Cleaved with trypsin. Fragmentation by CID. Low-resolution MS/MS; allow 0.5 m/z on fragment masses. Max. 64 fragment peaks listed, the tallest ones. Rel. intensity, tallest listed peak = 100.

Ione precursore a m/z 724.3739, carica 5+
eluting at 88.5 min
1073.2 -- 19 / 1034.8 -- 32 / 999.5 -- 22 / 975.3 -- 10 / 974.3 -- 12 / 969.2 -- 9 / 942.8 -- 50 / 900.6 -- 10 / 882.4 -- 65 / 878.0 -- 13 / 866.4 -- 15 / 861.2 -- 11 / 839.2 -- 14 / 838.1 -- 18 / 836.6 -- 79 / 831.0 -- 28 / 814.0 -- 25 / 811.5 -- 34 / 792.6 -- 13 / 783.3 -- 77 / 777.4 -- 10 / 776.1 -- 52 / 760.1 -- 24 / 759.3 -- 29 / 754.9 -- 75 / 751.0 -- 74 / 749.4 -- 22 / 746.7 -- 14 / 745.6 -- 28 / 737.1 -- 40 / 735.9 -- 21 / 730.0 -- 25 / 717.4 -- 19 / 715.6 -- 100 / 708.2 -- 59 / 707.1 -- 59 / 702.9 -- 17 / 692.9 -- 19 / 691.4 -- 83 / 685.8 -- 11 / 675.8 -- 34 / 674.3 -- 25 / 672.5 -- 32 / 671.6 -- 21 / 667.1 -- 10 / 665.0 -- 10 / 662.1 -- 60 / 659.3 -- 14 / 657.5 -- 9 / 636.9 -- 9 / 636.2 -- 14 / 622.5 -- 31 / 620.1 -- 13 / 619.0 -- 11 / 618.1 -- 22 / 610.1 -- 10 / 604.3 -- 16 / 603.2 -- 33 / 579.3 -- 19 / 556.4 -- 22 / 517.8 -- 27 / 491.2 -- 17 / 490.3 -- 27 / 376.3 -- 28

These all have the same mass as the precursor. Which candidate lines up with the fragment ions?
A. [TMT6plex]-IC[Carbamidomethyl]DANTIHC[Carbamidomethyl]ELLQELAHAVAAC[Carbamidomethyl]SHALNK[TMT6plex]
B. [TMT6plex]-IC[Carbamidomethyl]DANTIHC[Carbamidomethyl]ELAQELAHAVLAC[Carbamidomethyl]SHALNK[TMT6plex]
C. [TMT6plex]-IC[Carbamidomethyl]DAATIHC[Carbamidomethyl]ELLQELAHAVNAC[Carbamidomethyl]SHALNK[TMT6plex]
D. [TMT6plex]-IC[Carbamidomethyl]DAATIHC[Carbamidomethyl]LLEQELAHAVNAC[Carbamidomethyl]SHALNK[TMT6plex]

D
Matching b and y ions: 10 for A, 18 for B, 28 for C and 31 for D.

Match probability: 99%
Annotation:
y1: 376.3
y2: 490.3
y3: 603.2
y3 13C: 604.3
b3: 618.1
b3 13C: 619.0
y4: 674.3
b10++: 692.9
y18+++: 745.6
b11++: 749.4
y12++: 776.1
y19+++: 783.3
y5: 811.5
b12++: 814.0
y20+++: 836.6
b13++: 878.0
y21+++: 882.4
b14++: 942.8
b7: 974.3
b16++: 1034.8